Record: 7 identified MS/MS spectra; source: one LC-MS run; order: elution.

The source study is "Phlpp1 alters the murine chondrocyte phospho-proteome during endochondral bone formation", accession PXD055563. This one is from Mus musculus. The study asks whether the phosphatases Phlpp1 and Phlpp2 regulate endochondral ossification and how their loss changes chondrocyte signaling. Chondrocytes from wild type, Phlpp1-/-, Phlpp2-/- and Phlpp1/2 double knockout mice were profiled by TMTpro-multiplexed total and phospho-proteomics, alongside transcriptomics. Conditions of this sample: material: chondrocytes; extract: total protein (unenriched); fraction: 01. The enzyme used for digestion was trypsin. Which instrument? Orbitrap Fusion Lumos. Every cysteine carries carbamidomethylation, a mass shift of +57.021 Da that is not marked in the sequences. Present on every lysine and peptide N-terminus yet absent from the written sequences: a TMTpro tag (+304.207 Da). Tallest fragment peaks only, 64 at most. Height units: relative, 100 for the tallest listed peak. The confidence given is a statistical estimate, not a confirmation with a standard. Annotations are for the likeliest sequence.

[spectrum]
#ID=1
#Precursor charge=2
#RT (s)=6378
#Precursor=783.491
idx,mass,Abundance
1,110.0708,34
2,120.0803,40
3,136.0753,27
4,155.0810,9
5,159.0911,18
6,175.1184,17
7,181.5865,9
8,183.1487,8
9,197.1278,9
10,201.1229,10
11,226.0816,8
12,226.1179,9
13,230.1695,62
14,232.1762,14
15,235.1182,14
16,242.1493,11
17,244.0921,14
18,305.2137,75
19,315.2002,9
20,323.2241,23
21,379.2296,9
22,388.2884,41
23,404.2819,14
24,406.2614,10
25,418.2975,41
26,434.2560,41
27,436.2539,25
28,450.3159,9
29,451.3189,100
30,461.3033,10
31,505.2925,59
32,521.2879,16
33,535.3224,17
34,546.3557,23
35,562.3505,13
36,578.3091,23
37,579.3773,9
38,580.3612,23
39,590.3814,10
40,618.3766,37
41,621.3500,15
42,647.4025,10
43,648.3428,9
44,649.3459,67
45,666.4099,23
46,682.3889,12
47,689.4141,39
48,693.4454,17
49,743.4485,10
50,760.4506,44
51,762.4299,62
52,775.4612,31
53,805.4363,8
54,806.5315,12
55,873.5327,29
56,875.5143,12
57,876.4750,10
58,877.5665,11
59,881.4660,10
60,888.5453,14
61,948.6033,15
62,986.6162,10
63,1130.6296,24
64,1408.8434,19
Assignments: 451.32 [y1+], 305.21 [cleaved tag], 505.29 [b2+], 760.45 [b5+], 434.26 [b1+], 689.41 [b4+], 618.38 [b3+], 873.53 [b6+], 580.36 [y2+], 693.45 [y3+], 948.60 [y6+], 562.35 [y2-H2O+], 806.53 [y4+], 877.57 [y5+], 590.38 [a3+], 406.26 [a1+], 986.62 [b7+]
Best candidate: EAIAALLEK
Confidence in the match: near certain, 99%
Elemental formula: C59[13C]14H126N12[15N]4O20; Monoisotopic mass: 1564.9685 Da; Bond coverage: 8 of 8; Protein: Unconventional myosin-IXb (Myo9b, Q9QY06); Position in protein: 915-923; Residues the ladder does not order: none
Probably co-isolated: LQTQLNELQAQLSQK (3+), giving 546.36 [b2+], 579.38 [y2+], 647.40 [b3+], 666.41 [y3+], 775.46 [b4+], 888.55 [b5+]

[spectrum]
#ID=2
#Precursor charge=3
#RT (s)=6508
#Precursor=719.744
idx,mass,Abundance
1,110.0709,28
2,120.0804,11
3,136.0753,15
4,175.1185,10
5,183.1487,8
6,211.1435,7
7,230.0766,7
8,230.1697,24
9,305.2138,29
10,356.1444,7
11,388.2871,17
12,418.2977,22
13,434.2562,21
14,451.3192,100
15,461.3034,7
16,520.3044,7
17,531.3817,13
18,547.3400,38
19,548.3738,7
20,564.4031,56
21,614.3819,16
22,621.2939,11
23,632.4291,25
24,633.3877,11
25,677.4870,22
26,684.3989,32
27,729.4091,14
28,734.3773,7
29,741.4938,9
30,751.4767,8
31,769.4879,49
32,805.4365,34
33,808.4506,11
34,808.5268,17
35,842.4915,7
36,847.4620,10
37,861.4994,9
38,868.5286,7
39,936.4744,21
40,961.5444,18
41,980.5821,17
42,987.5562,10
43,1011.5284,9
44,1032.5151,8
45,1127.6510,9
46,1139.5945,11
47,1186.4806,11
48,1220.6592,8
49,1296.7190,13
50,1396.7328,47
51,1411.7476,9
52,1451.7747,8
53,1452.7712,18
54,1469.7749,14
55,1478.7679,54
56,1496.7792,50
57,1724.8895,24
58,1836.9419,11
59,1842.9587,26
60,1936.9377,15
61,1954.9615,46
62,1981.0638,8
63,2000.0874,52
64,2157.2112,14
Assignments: 305.21 [cleaved tag], 2157.21 [precursor+], 1296.72 [y8+], 120.08 [imm F], 633.39 [b3+], 175.12 [y1+], 1411.75 [y9+], 861.50 [b5+], 868.53 [y4+], 520.30 [b2+]
Best candidate: SQLIDELADKFNR
Confidence in the match: very likely, 85%
Elemental formula: C83[13C]14H159N21[15N]4O29; Monoisotopic mass: 2156.2087 Da; Bond coverage: 6 of 12; Protein: Cohesin subunit SA-2 (Stag2, O35638); Position in protein: 655-667; Residues the ladder does not order: S1-Q2, E6-D9, K10-N12

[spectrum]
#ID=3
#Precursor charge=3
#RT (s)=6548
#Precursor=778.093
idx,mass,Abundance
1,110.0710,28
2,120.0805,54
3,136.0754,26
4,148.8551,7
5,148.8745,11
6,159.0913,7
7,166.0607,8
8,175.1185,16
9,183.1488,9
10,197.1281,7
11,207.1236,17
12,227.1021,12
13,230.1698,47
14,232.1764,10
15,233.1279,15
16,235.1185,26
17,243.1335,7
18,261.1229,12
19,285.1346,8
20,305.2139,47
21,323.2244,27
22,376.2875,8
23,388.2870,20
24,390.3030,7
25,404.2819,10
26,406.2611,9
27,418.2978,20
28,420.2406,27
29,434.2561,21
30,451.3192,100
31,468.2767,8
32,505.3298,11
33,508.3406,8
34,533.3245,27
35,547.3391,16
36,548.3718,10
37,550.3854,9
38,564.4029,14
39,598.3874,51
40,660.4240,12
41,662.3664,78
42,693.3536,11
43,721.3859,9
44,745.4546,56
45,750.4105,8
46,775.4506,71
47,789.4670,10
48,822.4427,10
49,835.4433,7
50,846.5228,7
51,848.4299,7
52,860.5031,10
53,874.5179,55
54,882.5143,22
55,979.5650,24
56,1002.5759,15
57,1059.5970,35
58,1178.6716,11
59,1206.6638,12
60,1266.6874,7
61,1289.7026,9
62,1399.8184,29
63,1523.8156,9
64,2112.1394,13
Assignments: 451.32 [y1+], 662.37 [b3+], 775.45 [b4+], 745.45 [y3+], 874.52 [b5+], 120.08 [imm F], 598.39 [y2+], 305.21 [cleaved tag], 1059.60 [b7+], 110.07 [imm H], 420.24 [b1+], 533.32 [b2+], 235.12 [internal PH], 979.57 [y5+], 882.51 [y4+], 207.12 [internal PH-CO], 1002.58 [b6+], 1206.66 [b8+], 505.33 [a2+], 1178.67 [a8+], 1289.70 [b9-CH4SO+], 1523.82 [b11-CH4SO+], 285.13 [internal HF], 243.13 [internal LE], 1266.69 [y8-CH4SO+], 846.52 [a5+]
Best candidate: DLELVQGFM(ox)PHFFK
Confidence in the match: near certain, 99%
Elemental formula: C98[13C]14H168N20[15N]4O27S; Monoisotopic mass: 2331.2583 Da; Bond coverage: 13 of 13; Protein: Plasminogen activator inhibitor 1 (Serpine1, P22777); Position in protein: 125-138; Residues the ladder does not order: none

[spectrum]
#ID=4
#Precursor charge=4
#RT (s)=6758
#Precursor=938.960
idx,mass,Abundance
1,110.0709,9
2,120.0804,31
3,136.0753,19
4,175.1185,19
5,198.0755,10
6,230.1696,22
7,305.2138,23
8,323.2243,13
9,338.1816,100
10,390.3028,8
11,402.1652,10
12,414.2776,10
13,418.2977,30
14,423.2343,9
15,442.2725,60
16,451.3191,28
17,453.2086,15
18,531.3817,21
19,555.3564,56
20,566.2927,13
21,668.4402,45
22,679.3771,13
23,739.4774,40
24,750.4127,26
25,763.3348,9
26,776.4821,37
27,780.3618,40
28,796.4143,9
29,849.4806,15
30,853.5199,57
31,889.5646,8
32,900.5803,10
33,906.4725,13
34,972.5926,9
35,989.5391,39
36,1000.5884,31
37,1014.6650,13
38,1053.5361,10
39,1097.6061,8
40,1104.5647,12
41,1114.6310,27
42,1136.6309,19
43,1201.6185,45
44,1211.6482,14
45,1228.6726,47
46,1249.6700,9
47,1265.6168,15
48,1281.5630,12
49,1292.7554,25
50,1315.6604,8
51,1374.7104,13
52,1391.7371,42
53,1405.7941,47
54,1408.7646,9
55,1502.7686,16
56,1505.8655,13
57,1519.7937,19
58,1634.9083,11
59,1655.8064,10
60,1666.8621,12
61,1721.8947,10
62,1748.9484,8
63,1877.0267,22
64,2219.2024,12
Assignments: 338.18 [y2+], 442.27 [b1+], 853.52 [b5+], 555.36 [b2+], 1228.67 [b8+], 1201.62 [y11-CH4SO+], 668.44 [b3+], 1391.74 [b9+], 739.48 [b4+], 989.54 [y9-CH4SO+], 1000.59 [b6+], 120.08 [imm F], 1114.63 [b7+], 750.41 [y6+], 305.21 [cleaved tag], 1519.79 [b10+], 136.08 [imm Y], 175.12 [y1+], 1502.77 [b10-NH3+], 1265.62 [y11+], 849.48 [y7+], 453.21 [y3+], 1211.65 [b8-NH3+], 1374.71 [b9-NH3+], 566.29 [y4+], 679.38 [y5+], 1666.86 [b11+], 1104.56 [y10-CH4SO+], 414.28 [a1+], 1053.54 [y9+], 110.07 [imm H], 972.59 [a6+], 1315.66 [y12-CH4SO+], 1097.61 [b7-NH3+]
Best candidate: HILANFNNYQFFIGENM(ox)NPDGM(ox)VALLDYR
Confidence in the match: near certain, 99%
Elemental formula: C163[13C]7H251N41[15N]2O49S2; Monoisotopic mass: 3751.8088 Da; Bond coverage: 20 of 28; Protein: Translationally-controlled tumor protein (Tpt1, P63028); Position in protein: 124-152; Residues the ladder does not order: F12-N18, P19-D20, G21-M22

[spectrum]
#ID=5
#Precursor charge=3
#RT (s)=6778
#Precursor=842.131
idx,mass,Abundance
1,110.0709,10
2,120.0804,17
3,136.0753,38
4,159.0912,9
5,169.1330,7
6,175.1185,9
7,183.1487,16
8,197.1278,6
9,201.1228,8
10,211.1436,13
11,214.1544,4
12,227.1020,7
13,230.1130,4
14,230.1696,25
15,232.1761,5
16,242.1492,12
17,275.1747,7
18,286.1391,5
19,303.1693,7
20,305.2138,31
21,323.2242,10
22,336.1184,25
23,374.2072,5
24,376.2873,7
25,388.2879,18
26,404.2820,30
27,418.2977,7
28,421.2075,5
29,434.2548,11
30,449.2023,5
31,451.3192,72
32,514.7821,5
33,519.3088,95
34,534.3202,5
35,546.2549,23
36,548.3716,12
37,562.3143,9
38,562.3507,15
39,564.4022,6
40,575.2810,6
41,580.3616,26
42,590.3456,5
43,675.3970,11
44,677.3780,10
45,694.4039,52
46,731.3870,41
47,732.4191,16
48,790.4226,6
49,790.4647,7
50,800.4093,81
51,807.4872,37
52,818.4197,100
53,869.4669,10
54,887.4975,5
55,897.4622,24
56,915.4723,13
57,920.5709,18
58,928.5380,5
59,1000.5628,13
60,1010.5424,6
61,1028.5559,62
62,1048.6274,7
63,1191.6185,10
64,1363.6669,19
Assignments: 818.42 [b5+], 519.31 [b2+], 800.41 [b5-H2O+], 451.32 [y1+], 1028.56 [b7+], 694.40 [y3+], 731.39 [b4+], 136.08 [imm Y], 807.49 [y4+], 305.21 [cleaved tag], 404.28 [b1+], 580.36 [y2+], 336.12 [internal YGD], 897.46 [b6-H2O+], 546.25 [internal PLYGD], 1363.67 [b10+], 920.57 [y5+], 183.15 [internal PL-CO], 562.35 [y2-H2O+], 211.14 [internal PL], 1000.56 [a7+], 915.47 [b6+], 242.15 [internal LQ], 1191.62 [b8+], 677.38 [y3-NH3+], 1048.63 [y6+], 376.29 [a1+], 790.46 [y4-NH3+], 1010.54 [b7-H2O+], 790.42 [a5+], 286.14 [internal GDL], 374.21 [internal PLY], 449.20 [internal LYGD], 214.15 [internal LQ-CO]
Best candidate: VDPDSPLYGDLQLLNEK
Confidence in the match: near certain, 99%
Elemental formula: C101[13C]14H184N22[15N]4O36; Monoisotopic mass: 2523.3718 Da; Bond coverage: 14 of 16; Protein: Expressed sequence AA414768 (AA414768, A0ABJ3HP67); Position in protein: 258-274; Residues the ladder does not order: P3-D4, G9-D10

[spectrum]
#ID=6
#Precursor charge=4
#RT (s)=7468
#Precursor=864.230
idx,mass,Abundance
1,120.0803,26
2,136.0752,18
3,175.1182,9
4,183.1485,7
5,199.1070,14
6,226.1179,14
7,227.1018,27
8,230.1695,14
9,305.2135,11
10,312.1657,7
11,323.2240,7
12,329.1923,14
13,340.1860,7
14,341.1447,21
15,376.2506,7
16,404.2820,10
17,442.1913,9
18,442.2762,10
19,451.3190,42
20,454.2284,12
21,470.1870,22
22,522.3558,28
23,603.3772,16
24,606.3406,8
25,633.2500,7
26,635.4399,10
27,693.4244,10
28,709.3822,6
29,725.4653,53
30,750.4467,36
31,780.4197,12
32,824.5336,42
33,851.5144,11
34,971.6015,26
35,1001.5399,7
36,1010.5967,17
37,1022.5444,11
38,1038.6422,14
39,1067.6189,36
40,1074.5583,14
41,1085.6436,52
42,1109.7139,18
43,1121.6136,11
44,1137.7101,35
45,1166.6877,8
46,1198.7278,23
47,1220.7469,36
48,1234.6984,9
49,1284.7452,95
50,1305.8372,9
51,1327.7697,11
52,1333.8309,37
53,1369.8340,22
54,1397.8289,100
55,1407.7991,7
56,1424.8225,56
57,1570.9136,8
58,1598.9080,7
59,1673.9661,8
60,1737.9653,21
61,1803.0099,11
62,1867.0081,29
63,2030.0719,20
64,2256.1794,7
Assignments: 1397.83 [b7+], 1284.75 [b6+], 1424.82 [y13+], 725.47 [y7+], 1085.64 [y10+], 824.53 [y8+], 1333.83 [b7-CH4SO+], 1220.75 [b6-CH4SO+], 1137.71 [b5+], 1867.01 [b11+], 227.10 [internal PE], 971.60 [y9+], 120.08 [imm F], 1198.73 [y11+], 470.19 [internal PQDE], 1369.83 [a7+], 341.14 [internal PQD], 1737.97 [b10+], 2030.07 [b12+], 136.08 [imm Y], 1109.71 [a5+], 226.12 [internal PQ], 1038.64 [b4+], 199.11 [internal PE-CO], 329.19 [y3+], 454.23 [internal IPQD], 1803.01 [b11-CH4SO+], 305.21 [cleaved tag], 1327.77 [y12+], 442.28 [y4+], 404.28 [b1+], 175.12 [y1+], 1673.97 [b10-CH4SO+], 606.34 [b3+], 312.17 [y3-NH3+], 340.19 [internal PEI], 2256.18 [b14+], 633.25 [internal PQDEY], 1407.80 [y13-NH3+]
Best candidate: VSDKVM(ox)IPQDEYPEINFVGLLIGPR
Confidence in the match: near certain, 99%
Elemental formula: C145[13C]14H255N33[15N]4O45S; Monoisotopic mass: 3452.8875 Da; Bond coverage: 18 of 24; Protein: Splicing factor 1 (Sf1, Q64213); Position in protein: 136-160; Residues the ladder does not order: S2-D3, P8-D10, G19-L21, G23-P24
Probably co-isolated: AVGAFLFGVSASQSLTDIAK (3+), giving 451.32 [y1+], 522.36 [y2+], 603.38 [b4+], 635.44 [y3+], 750.45 [b5+], 851.51 [y5+], 1010.60 [b7+], 1067.62 [b8+], 1166.69 [b9+]

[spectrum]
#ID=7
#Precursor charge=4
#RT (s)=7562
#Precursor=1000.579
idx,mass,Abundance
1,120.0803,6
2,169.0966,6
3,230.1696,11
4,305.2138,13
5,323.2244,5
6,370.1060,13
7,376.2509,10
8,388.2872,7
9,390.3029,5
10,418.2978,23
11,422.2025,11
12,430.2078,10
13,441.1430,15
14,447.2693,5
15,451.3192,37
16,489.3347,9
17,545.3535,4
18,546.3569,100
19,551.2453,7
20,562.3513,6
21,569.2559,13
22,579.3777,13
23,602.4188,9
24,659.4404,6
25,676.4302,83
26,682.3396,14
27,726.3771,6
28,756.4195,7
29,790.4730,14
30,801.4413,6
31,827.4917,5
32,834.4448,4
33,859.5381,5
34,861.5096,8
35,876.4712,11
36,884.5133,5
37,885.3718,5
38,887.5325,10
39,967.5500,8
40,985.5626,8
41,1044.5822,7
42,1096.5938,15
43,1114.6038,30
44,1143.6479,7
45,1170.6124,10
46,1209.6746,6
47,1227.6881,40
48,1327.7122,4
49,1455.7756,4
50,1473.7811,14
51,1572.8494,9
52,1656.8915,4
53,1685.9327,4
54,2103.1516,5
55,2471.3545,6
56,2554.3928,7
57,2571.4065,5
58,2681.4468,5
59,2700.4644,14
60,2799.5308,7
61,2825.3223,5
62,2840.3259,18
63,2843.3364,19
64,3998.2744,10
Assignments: 546.36 [b2+], 676.43 [y3+], 1227.69 [b9+], 451.32 [y1+], 1114.60 [b8+], 418.30 [b1+], 1096.59 [b8-H2O+], 790.47 [y4+], 2700.46 [b23+], 579.38 [y2+], 305.21 [cleaved tag], 569.26 [internal PPSGTE], 430.21 [internal PAFN], 861.51 [y5+], 985.56 [b7+], 967.55 [b7-H2O+], 2799.53 [b24+], 2554.39 [b22-H2O+], 169.10 [internal PA], 2471.35 [b21+], 562.35 [y2-NH3+], 120.08 [imm F], 1209.67 [b9-H2O+], 2103.15 [b17+], 827.49 [b5+], 447.27 [internal PIVH], 884.51 [b6+], 390.30 [a1+], 1656.89 [b13+]
Best candidate: LQPPSGTELPAFNPIVHPSAITQVLLLANPQK
Confidence in the match: near certain, 99%
Elemental formula: C172[13C]14H302N42[15N]4O50; Monoisotopic mass: 3998.2854 Da; Bond coverage: 17 of 31; Protein: ADP-ribosylation factor-binding protein GGA1 (Gga1, Q8R0H9); Position in protein: 568-599; Residues the ladder does not order: P3-S5, P10-N13, P14-H17, P18-I21, T22-Q23